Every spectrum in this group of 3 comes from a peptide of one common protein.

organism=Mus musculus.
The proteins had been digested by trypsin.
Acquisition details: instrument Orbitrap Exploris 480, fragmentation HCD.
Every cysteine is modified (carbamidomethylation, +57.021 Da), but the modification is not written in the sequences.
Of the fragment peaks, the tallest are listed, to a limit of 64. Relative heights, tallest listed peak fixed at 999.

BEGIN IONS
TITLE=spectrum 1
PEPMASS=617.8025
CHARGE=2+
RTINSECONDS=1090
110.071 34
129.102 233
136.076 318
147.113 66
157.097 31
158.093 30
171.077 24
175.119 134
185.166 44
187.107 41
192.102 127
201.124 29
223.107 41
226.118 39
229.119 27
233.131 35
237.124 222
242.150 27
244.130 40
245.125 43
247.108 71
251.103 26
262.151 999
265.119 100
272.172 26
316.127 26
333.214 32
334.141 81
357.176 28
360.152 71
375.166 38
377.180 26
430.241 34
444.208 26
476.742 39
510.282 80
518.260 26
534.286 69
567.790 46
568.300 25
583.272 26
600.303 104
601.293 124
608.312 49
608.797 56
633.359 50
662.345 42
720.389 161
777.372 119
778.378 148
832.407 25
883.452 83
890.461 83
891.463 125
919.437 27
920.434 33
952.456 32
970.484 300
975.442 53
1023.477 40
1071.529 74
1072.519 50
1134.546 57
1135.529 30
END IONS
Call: YTSYSVSNSVK [firm, 99%]
Explained peaks:
mz,ion
129.102,y1-H2O
136.076,immonium Y
147.113,y1
237.124,a2
247.108,b2-H2O
265.119,b2
333.214,y3
334.141,b3-H2O
476.742,y9-H2O²⁺
534.286,y5
608.797,prec-H2O²⁺
633.359,y6
720.389,y7
883.452,y8
970.484,y9
1071.529,y10

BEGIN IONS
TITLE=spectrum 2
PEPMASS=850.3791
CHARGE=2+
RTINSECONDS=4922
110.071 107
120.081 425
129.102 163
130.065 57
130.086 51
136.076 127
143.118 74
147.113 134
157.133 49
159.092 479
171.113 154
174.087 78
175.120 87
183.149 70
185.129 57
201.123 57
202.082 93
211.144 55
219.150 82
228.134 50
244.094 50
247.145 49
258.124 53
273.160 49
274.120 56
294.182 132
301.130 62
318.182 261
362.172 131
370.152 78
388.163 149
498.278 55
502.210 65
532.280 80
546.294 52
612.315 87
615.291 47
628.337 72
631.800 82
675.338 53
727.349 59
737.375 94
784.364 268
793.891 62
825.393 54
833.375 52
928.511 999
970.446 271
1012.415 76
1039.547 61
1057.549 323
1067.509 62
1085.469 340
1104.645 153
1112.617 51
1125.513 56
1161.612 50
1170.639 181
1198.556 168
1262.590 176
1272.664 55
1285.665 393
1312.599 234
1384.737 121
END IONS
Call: NSWNLDWGDNGFFK [firm, 99%]
Explained peaks:
mz,ion
120.081,immonium F
129.102,y1-H2O
130.086,y1-NH3
147.113,y1
159.092,immonium W
174.087,a2
202.082,b2
294.182,y2
370.152,b3-H2O
388.163,b3
498.278,y4
502.210,b4
612.315,y5
615.291,b5
727.349,y6
784.364,y7
970.446,y8
1085.469,y9
1198.556,y10
1312.599,y11

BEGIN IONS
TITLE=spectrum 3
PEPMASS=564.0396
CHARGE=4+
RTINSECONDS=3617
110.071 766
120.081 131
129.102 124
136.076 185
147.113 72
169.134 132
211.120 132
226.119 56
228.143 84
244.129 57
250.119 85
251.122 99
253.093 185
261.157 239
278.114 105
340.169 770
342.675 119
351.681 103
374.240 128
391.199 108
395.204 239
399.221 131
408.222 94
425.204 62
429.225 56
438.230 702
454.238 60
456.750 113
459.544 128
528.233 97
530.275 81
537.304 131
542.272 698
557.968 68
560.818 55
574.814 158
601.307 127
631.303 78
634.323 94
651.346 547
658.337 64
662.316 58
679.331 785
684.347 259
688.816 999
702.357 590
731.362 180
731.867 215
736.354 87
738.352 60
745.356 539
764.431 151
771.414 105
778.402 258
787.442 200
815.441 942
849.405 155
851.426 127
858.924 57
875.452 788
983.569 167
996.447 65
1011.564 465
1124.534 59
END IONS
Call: HDKPSFHPLSDDLINYINK [firm, 99%]
Explained peaks:
mz,ion
110.071,immonium H
120.081,immonium F
129.102,y1-H2O
136.076,immonium Y
147.113,y1
244.129,y2-NH3
253.093,b2
261.157,y2
374.240,y3
391.199,int. INY
425.204,b7²⁺
459.544,b12³⁺
528.233,int. PLSDD
530.275,b9²⁺
537.304,y4
631.303,b11²⁺
634.323,y5-NH3
651.346,y5
688.816,b12²⁺
736.354,b13-H2O²⁺
745.356,b13²⁺
764.431,y6
849.405,b7
858.924,b15²⁺

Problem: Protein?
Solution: Cathepsin B (Ctsb, P10605).

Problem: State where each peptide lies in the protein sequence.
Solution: HDKPSFHPLSDDLINYINK (18-36), YTSYSVSNSVK (227-237), NSWNLDWGDNGFFK (298-311).

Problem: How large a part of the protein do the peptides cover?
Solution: Residue count: 44 covered of 339 total (13%).